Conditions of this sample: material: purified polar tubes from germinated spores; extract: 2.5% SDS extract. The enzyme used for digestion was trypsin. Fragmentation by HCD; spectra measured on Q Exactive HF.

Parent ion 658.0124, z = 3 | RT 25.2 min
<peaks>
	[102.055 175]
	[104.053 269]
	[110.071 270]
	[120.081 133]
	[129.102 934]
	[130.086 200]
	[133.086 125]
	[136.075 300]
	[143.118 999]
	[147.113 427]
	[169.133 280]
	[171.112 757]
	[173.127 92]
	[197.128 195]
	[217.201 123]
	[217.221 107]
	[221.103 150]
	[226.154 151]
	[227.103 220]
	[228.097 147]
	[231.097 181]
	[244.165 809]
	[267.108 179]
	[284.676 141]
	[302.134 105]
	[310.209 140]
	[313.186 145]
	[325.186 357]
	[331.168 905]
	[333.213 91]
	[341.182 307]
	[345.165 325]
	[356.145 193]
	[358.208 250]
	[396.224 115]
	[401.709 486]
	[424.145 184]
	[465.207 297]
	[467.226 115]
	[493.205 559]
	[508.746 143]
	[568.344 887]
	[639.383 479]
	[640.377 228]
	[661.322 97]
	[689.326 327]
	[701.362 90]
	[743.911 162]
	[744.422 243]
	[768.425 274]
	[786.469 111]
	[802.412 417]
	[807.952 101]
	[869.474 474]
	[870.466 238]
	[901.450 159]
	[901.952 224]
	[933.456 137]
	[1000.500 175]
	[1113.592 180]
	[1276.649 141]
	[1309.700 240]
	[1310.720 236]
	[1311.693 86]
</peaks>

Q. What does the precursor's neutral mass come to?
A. In daltons, 1971.015, from (m/z − 1.00728) × 3.

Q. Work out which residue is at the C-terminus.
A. The residue is lysine (K).

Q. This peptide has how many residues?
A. 18 residues long.

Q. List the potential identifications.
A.
1. VAPEEHPVLMTEAPLNPK - 99%

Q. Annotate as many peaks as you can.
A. 102.055 = immonium E | 104.053 = immonium M | 110.071 = immonium H | 129.102 = y1-H2O | 130.086 = y1-NH3 | 143.118 = a2 | 147.113 = y1 | 169.133 = PV-CO internal | 171.112 = b2 | 197.128 = PV internal | 226.154 = y2-H2O | 227.103 = PE internal | 231.097 = TE internal | 244.165 = y2 | 267.108 = EH internal | 284.676 = y5²⁺ | 302.134 = TEA internal | 310.209 = PVL internal | 325.186 = PLN internal | 341.182 = y3-NH3 | 356.145 = PEE internal | 358.208 = y3 | 396.224 = APLN internal | 493.205 = PEEH internal | 568.344 = y5 | 639.383 = y6 | 689.326 = PEEHPV internal | 768.425 = y7 | 869.474 = y8 | 901.450 = y16²⁺ | 901.952 = y16²⁺ 13C | 1000.500 = y9 | 1113.592 = y10 | 1309.700 = y12

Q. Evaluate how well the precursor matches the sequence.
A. Since the calculated m/z is 658.0118, the error works out to +0.9 ppm.

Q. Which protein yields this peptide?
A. Actin-2 (H312_02253, A0A059F032), residues 96 to 113.